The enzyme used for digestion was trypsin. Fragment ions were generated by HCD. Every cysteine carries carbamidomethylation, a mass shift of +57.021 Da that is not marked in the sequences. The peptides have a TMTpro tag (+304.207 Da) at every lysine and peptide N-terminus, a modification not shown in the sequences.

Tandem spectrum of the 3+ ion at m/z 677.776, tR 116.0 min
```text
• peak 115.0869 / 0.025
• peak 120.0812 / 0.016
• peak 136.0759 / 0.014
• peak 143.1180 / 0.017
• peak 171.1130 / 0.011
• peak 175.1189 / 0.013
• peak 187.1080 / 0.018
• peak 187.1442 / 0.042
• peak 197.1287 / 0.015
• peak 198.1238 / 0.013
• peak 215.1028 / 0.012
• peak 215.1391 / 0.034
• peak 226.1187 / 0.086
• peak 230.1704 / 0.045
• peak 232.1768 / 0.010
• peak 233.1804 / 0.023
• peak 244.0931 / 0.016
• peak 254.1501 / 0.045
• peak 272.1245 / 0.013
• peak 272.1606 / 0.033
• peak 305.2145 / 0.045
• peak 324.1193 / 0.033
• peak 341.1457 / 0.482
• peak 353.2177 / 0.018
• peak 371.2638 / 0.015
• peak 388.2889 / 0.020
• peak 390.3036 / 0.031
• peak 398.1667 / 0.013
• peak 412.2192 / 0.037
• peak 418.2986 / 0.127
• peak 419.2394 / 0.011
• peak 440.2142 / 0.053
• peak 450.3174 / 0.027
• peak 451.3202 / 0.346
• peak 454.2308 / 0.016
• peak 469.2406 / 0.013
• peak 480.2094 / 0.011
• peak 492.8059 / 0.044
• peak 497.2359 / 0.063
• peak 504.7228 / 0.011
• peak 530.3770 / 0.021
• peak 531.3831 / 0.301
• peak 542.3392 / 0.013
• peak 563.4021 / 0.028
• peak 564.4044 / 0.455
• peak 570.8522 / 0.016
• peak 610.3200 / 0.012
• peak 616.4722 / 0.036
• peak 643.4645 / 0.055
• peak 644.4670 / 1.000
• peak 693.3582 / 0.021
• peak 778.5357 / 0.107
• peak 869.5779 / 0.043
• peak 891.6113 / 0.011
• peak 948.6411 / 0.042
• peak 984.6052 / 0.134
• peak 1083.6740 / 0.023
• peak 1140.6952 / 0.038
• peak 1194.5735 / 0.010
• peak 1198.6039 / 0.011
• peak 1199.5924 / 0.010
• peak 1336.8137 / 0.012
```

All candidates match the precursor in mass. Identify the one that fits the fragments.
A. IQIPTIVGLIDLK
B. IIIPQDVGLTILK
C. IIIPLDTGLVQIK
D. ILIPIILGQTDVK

IIIPQDVGLTILK, listed as B.

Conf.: 0.99
Assignments: 143.1180 [GL-CO internal], 171.1130 [GL internal], 187.1080 [DV-CO internal], 187.1442 [LT-CO internal], 197.1287 [LT-H2O internal], 198.1238 [PQ-CO internal], 215.1028 [DV internal], 215.1391 [LT internal], 226.1187 [PQ internal], 244.0931 [QD internal], 254.1501 [GLT-H2O internal], 272.1245 [DVG internal], 272.1606 [GLT internal], 305.2145 [tag ion], 341.1457 [PQD internal], 390.3036 [a1], 418.2986 [b1], 440.2142 [PQDV internal], 451.3202 [y1], 454.2308 [IPQD internal], 497.2359 [PQDVG internal], 531.3831 [b2], 564.4044 [y2], 610.3200 [PQDVGL internal], 616.4722 [a3], 644.4670 [b3], 778.5357 [y4], 869.5779 [b5], 948.6411 [y6], 984.6052 [b6], 1083.6740 [b7], 1140.6952 [b8], 1336.8137 [b10-H2O]